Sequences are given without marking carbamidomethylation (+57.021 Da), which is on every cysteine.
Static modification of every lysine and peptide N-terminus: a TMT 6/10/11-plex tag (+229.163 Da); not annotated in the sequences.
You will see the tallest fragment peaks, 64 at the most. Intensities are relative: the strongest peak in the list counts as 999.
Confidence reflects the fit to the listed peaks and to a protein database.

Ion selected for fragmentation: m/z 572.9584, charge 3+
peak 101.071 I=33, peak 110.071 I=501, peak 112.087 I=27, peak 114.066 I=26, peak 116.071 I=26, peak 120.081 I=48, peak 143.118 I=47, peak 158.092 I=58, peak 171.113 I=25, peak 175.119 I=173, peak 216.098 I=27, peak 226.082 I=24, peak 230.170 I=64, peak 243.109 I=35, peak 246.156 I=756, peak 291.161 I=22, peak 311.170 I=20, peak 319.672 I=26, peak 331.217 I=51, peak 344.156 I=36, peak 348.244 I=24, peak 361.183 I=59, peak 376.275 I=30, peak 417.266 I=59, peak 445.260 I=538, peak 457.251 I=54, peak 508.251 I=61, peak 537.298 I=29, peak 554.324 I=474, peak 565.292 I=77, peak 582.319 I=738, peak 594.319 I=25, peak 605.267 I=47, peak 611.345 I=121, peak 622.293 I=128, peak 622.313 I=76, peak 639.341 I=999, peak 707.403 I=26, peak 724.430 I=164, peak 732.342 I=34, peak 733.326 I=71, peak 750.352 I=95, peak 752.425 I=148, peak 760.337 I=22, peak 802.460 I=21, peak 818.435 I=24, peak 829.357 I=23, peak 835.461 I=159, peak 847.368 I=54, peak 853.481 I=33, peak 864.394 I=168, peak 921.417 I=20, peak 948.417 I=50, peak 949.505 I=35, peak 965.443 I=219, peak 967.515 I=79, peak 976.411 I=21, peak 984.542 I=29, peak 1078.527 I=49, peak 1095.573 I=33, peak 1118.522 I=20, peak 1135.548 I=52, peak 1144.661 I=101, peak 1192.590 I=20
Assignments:
imm Q: 101.071
imm H: 110.071
imm R-NH3: 112.087
imm F: 120.081
int(GL-CO): 143.118
y1-NH3: 158.092
int(GL): 171.113
y1: 175.119
int(TN): 216.098
whole tag: 230.170
int(NQ): 243.109
y2: 246.156
b4-H2O++: 311.170
b1: 331.217
y3-NH3: 344.156
y3: 361.183
a2: 417.266
b2: 445.260
y4: 508.251
a3: 554.324
b3-NH3: 565.292
b3: 582.319
y5-NH3: 605.267
a4: 611.345
y5: 622.293
b4-NH3: 622.313
b4: 639.341
a5: 724.430
y6-H2O: 732.342
y6-NH3: 733.326
y6: 750.352
b5: 752.425
b6-H2O: 835.461
y7-NH3: 847.368
y7: 864.394
y8-NH3: 948.417
b7-H2O: 949.505
y8: 965.443
b7: 967.515
y9: 1078.527
b8: 1095.573
y10-NH3: 1118.522
y10: 1135.548
b9-NH3: 1192.590
Top candidate: TNHGLTNQNFDAR (confidence 0.99)
Modified residues: only the fixed ones
Chemical formula: C69[13C]4H114N23[15N]O24
Monoisotopic mass: 1715.8542 Da
Error: -0.5 ppm
Explained intensity: 92%
Measured neutral mass: 1715.853 Da
Cleavage: one end was not made by the enzyme
Residues whose order the peaks leave open: none

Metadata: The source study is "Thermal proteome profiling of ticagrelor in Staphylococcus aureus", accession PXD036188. Material from Staphylococcus aureus was analysed. The sample: tmt mix: ticagrelor doses and temperatures (2D thermal proteome profiling). Protein digestion was performed with trypsin. MS instrument: Q Exactive.